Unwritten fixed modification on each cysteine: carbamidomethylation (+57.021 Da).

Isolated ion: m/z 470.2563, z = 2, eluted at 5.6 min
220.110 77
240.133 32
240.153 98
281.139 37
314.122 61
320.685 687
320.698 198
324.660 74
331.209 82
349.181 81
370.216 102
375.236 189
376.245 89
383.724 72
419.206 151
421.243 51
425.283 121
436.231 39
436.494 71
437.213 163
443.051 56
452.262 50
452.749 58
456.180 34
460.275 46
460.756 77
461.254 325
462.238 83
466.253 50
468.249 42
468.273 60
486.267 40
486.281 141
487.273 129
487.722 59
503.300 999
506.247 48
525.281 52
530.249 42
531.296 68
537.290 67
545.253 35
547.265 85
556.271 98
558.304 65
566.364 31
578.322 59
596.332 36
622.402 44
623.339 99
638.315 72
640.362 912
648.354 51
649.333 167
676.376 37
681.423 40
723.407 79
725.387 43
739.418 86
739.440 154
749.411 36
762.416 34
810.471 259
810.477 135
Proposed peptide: EAVHQTVR
ID confidence: very strong
Monoisotopic mass: 938.4934 Da; Mass error: +5.0 ppm; Intensity explained: 55%; Bonds covered: 5 of 7; Neutral mass: 938.498 Da; Order taken from the database: T6-R8
Assignments: y5²⁺ = 320.685, b6-H2O²⁺ = 324.660, y6²⁺ = 370.216, y3 = 375.236, b4-H2O = 419.206, int. AVHQ = 436.231, b4 = 437.213, precursor-H2O²⁺ = 461.254, y4-NH3 = 486.267, y4 = 503.300, b5-H2O = 547.265, y5-NH3 = 623.339, y5 = 640.362, y6 = 739.418, y7 = 810.471

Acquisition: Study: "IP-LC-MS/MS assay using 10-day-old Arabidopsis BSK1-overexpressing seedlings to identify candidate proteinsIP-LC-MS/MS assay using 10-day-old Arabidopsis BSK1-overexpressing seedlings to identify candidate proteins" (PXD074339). Organism: Arabidopsis thaliana. Recorded for this sample: material: seedlings; time: 10 days; extract: anti-GFP immunoprecipitation. Proteins were cut into peptides with trypsin. Peptides were fragmented with CID and the spectra were recorded on timsTOF Pro.